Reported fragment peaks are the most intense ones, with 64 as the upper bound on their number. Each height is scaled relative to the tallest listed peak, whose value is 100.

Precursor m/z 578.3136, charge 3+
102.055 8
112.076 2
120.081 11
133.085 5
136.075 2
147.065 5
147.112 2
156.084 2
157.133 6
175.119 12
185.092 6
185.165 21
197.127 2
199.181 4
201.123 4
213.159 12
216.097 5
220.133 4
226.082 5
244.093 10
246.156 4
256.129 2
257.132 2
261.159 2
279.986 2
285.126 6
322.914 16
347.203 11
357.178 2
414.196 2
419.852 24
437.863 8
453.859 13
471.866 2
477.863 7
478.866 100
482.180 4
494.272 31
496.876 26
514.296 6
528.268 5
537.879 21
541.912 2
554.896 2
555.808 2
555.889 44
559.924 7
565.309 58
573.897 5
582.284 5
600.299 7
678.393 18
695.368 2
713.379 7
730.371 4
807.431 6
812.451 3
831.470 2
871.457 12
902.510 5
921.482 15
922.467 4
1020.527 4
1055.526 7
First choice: VIGN(+0.98)QSLVNELAFTAR [likely, 65%]; or VIGNQ(+0.98)SLVNELAFTAR [long shot, 35%]
The peaks do not settle the modification site.
Organism: Homo sapiens
Precursor neutral mass: 1731.919 Da
Identified fragments (first sequence):
102.055 8 immonium E
112.076 2 ?
120.081 11 immonium F
133.085 5 ?
136.075 2 ?
147.065 5 ?
147.112 2 ?
156.084 2 ?
157.133 6 ?
175.119 12 y(1)+
185.092 6 ?
185.165 21 a(2)+
197.127 2 ?
199.181 4 ?
201.123 4 ?
213.159 12 b(2)+
216.097 5 ?
220.133 4 ?
226.082 5 ?
244.093 10 ?
246.156 4 y(2)+
256.129 2 ?
257.132 2 ?
261.159 2 ?
279.986 2 ?
285.126 6 ?
322.914 16 ?
347.203 11 y(3)+
357.178 2 int NEL
414.196 2 int IGN(+0.98)Q
419.852 24 ?
437.863 8 ?
453.859 13 ?
471.866 2 ?
477.863 7 ?
478.866 100 ?
482.180 4 ?
494.272 31 y(4)+
496.876 26 ?
514.296 6 ?
528.268 5 ?
537.879 21 ?
541.912 2 ?
554.896 2 ?
555.808 2 ?
555.889 44 ?
559.924 7 ?
565.309 58 y(5)+
573.897 5 ?
582.284 5 b(6)-H2O+
600.299 7 b(6)+
678.393 18 y(6)+
695.368 2 b(7)-H2O+
713.379 7 b(7)+
730.371 4 ?
807.431 6 y(7)+
812.451 3 b(8)+
831.470 2 ?
871.457 12 ?
902.510 5 ?
921.482 15 y(8)+
922.467 4 ?
1020.527 4 ?
1055.526 7 b(10)+

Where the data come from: Taxon: Homo sapiens. Proteins were subjected to digestion with trypsin. Fragmented by HCD.